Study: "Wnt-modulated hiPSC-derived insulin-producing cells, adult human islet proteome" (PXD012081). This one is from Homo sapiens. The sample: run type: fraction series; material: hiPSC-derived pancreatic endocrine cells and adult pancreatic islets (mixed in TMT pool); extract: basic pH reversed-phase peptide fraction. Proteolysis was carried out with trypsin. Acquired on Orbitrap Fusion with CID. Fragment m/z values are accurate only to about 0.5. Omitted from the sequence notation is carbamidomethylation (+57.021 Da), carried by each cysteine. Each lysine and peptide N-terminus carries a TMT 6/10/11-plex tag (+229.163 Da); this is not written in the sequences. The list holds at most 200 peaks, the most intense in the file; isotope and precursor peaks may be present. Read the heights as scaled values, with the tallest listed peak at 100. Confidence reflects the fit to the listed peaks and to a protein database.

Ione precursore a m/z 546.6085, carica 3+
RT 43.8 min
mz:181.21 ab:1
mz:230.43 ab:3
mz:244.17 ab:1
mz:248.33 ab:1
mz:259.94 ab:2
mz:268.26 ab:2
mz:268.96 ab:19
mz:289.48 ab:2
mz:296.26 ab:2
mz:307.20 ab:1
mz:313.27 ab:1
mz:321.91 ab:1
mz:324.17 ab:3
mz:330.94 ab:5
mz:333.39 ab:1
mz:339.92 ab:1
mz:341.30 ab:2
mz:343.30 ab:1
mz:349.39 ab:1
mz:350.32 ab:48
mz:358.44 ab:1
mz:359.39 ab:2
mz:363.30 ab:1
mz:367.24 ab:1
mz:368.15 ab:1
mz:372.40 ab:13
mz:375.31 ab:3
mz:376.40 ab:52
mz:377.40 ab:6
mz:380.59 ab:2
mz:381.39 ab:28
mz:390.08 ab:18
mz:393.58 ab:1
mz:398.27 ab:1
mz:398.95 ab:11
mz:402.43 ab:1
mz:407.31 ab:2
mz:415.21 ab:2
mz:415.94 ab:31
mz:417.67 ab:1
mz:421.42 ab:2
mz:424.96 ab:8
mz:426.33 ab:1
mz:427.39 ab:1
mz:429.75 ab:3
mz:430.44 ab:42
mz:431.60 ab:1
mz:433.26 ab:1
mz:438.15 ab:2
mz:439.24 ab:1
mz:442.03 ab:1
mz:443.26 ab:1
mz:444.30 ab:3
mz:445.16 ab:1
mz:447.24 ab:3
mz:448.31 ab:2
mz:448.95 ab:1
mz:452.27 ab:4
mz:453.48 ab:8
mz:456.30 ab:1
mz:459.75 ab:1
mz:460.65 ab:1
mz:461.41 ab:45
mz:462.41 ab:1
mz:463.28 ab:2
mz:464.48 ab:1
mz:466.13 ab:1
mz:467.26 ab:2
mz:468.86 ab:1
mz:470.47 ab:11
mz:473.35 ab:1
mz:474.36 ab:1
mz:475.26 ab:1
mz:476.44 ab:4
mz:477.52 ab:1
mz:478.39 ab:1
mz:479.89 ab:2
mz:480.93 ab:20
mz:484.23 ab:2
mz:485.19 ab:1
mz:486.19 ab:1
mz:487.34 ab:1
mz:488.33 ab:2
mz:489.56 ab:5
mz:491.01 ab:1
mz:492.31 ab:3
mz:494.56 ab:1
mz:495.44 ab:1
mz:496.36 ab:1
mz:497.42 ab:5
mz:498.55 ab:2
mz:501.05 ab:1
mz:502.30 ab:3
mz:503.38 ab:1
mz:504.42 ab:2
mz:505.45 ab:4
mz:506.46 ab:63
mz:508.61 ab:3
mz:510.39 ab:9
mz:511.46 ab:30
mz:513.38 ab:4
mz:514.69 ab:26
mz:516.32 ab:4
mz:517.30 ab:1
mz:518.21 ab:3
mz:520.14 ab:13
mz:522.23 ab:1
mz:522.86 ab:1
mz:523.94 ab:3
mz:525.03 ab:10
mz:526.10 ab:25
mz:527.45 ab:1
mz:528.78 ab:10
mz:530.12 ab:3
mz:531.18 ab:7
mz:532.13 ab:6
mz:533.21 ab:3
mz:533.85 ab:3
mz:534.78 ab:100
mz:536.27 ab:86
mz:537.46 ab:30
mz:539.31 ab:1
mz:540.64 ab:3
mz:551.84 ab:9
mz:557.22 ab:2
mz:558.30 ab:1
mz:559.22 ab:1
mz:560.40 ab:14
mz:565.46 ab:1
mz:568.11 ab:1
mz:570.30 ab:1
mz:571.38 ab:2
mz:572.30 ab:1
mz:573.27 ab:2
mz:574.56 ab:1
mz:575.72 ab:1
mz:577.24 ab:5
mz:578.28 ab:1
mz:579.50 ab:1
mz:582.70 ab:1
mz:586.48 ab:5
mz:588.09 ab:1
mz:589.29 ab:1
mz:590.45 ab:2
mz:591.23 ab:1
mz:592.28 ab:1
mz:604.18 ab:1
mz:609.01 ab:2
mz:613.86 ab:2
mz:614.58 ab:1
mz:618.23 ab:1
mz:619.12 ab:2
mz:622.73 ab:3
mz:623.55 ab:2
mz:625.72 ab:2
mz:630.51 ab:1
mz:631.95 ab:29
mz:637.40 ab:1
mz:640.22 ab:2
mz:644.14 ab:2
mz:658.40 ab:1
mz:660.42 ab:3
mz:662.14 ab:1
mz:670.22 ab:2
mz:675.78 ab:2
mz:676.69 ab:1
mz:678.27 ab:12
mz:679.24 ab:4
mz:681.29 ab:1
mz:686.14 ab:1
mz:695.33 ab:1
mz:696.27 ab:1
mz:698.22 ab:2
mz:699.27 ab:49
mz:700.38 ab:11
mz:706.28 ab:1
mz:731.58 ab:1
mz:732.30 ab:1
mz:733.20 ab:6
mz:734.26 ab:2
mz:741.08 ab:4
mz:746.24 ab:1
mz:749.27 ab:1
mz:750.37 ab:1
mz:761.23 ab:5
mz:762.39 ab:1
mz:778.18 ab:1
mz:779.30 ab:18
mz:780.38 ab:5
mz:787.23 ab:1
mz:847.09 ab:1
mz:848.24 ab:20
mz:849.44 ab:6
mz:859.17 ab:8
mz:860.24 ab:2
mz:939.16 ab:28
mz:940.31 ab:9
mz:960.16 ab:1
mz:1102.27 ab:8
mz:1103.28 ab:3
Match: M[+15.9949]VTTTCYCK
Match confidence: 0.99
Modified residues: oxidation on M1; Calculated mass: 1636.8029 Da; Error: +0.5 ppm; Backbone bonds with an ion: 6 of 8; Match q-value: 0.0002; Species: Homo sapiens; Measured neutral mass: 1636.804 Da
Interpreted peaks: 350.32 y3++; 381.39 b5-H2O++; 390.08 b5++; 430.44 y4++; 461.41 b6-H2O++; 470.47 b6++; 480.93 y5++; 518.21 y2-H2O+; 531.18 y6++; 536.27 y2+; 537.46 y2+ 13C; 551.84 b7++; 577.24 b3+; 578.28 b3+ 13C; 631.95 b8++; 678.27 b4+; 679.24 b4+ 13C; 699.27 y3+; 700.38 y3+ 13C; 779.30 b5+; 780.38 b5+ 13C